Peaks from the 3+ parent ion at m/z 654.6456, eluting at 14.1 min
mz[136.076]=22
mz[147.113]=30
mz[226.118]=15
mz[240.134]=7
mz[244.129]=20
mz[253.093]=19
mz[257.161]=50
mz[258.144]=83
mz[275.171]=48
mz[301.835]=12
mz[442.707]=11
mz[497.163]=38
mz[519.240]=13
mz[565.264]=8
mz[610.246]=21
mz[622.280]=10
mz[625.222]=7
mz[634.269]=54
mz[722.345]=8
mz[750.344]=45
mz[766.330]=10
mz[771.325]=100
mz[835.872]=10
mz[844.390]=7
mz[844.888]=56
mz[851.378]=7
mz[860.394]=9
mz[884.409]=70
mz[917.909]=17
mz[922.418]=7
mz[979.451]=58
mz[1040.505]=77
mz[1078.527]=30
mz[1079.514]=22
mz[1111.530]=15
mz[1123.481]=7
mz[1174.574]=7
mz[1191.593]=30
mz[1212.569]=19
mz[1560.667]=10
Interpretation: KDGYTGQTAGVLHDEDQK
Certainty: secure
Modified residues: none
Chemical formula: C82H128N24O32
Monoisotopic mass: 1960.9126 Da
Precursor error: +1.2 ppm
Intensity explained: 84%
Bonds covered: 13 of 17
Termini: one end was not made by the enzyme
Ion assignments: y1 at 147.113, y2 at 275.171, y4 at 519.240, y5 at 634.269, y6 at 771.325, y7 at 884.409, y7(2+) at 442.707, y9 at 1040.505, y10 at 1111.530, y11 at 1212.569, b2 at 244.129, b5 at 565.264, b6 at 622.280, b7 at 750.344, b8 at 851.378, b9 at 922.418, b10 at 979.451, b11 at 1078.527, b12 at 1191.593, b14(2+) at 722.345, b16(2+) at 844.390, y2-H2O at 257.161, y2-NH3 at 258.144, b2-H2O at 226.118, b12-NH3 at 1174.574, b16-NH3(2+) at 835.872, int. HD at 253.093, int. HDED at 497.163, imm Y at 136.076

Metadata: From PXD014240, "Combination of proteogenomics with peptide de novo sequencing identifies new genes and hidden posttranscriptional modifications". The sample was obtained from Sordaria macrospora. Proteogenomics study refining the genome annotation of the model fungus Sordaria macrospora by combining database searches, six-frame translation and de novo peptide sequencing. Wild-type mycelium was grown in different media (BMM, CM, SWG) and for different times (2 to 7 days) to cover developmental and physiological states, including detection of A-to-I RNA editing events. Recorded for this sample: strain: R19027 (wild type); genotype: wild type; genome: PRJNA391581; material: mycelium; time: 7 days; medium: BMM liquid medium; method: trypsin digestion, pH 8. Proteins were cut into peptides with trypsin.